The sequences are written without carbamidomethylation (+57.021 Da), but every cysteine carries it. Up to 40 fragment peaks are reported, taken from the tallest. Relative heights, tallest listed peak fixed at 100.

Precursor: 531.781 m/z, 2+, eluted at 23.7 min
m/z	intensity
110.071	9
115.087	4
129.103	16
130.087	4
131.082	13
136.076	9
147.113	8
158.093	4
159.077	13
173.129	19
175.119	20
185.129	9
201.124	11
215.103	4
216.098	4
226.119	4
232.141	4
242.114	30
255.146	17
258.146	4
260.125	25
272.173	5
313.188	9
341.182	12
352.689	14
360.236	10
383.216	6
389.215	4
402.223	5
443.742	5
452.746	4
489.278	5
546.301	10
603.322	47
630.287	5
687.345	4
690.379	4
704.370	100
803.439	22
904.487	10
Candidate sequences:
- SATVTGGQ[Deamidated]KGR: 99%
Modified residues: deamidation on Q8 | Backbone bonds with an ion: 9 of 10 | Organism: Homo sapiens | Measured neutral mass: 1061.547 Da
Fragment matches: 131.08 (a2), 158.09 (y1-NH3), 159.08 (b2), 173.13 (internal TV-CO), 175.12 (y1), 201.12 (internal TV), 216.10 (internal TGG), 232.14 (y2), 242.11 (b3-H2O), 258.15 (internal Q[Deamidated]K), 260.13 (b3), 341.18 (b4-H2O), 352.69 (y7++), 360.24 (y3), 402.22 (y8++), 443.74 (y9-H2O++), 452.75 (y9++), 489.28 (y4), 546.30 (y5), 603.32 (y6), 687.35 (y7-NH3), 704.37 (y7), 803.44 (y8), 904.49 (y9)

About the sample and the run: The sample was sourced from Homo sapiens. Recorded for this sample: clinical group: histologically normal; time: adult; material: spinal cord; extract: SDS-PAGE gel protein fractionation; method: gel fractionation, LTQ Orbitrap Elite; fraction: 20. Precursor fragmentation: HCD.